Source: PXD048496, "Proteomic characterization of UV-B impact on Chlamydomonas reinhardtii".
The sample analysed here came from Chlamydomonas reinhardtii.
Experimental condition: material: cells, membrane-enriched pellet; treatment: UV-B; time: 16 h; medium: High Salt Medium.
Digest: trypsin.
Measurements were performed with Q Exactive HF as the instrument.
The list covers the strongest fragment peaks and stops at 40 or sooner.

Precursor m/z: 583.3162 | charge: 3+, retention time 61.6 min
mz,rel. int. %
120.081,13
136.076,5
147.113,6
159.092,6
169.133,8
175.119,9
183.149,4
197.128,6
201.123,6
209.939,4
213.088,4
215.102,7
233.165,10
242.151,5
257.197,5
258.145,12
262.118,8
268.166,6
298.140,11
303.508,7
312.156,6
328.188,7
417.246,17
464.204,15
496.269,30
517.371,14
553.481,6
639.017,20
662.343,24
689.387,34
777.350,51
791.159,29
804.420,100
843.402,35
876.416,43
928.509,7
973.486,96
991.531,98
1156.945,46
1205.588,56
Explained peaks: 175.119 = y1 +R; 991.531 = y9; 496.269 = y9++; 201.123 = b2 +SL; 258.145 = b3 +G
Best candidate: SLGALSDLPAELTHPAR (confidence 90%)
Modifications: none
Elemental formula: C76H126N22O25
Precursor error: +0.2 ppm
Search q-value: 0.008
From protein: Uncharacterized protein (CHLRE_02g087150v5, A0A2K3E125)
Neutral mass: 1746.927 Da